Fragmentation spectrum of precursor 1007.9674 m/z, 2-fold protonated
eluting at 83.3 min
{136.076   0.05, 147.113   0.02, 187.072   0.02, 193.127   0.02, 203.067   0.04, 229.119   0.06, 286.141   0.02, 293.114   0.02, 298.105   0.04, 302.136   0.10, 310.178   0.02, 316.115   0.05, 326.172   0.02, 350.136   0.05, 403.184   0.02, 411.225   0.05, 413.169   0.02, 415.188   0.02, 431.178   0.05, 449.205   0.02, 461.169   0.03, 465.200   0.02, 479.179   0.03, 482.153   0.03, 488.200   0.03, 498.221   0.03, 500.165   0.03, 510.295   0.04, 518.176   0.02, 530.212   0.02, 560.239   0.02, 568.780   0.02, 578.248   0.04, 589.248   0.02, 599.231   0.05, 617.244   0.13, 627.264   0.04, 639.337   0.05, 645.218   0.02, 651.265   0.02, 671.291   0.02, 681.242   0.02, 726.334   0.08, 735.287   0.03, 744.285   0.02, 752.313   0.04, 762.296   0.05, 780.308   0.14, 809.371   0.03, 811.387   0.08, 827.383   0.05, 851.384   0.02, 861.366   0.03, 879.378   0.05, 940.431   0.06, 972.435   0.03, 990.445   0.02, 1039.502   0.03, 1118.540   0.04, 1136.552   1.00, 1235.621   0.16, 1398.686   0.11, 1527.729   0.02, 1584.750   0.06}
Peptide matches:
1. SDVEGEYVPVEGDEVTYK: very high, 99%
Mods: none | Elemental formula: C88H131N19O35 | Bond coverage: 15 of 17 | Measured neutral mass: 2013.920 Da
Peak annotations: 147.11 [y1], 310.18 [y2], 411.23 [y3], 510.30 [y4], 639.34 [y5], 811.39 [y7], 940.43 [y8], 1039.50 [y9], 1136.55 [y10], 568.78 [y10 2+], 1235.62 [y11], 1398.69 [y12], 1527.73 [y13], 1584.75 [y14], 203.07 [b2], 302.14 [b3], 431.18 [b4], 488.20 [b5], 617.24 [b6], 780.31 [b7], 879.38 [b8], 1118.54 [y10-H2O], 413.17 [b4-H2O], 599.23 [b6-H2O], 762.30 [b7-H2O], 861.37 [b8-H2O], 403.18 [a4], 589.25 [a6], 752.31 [a7], 851.38 [a8], 187.07 [internal EG], 229.12 [internal VE], 286.14 [internal VEG], 293.11 [internal EY], 298.11 [internal EGE-H2O], 316.12 [internal EGE], 326.17 [internal PVE], 350.14 [internal GEY], 415.19 [internal VEGE], 449.21 [internal GEYV], 479.18 [internal EGEY], 498.22 [internal PVEGD], 627.26 [internal PVEGDE], 136.08 [immonium Y]

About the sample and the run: The biological material was derived from Homo sapiens. Sample details: material: saliva; clinical group: healthy; fraction: 8. For these spectra the fragmentation method was HCD.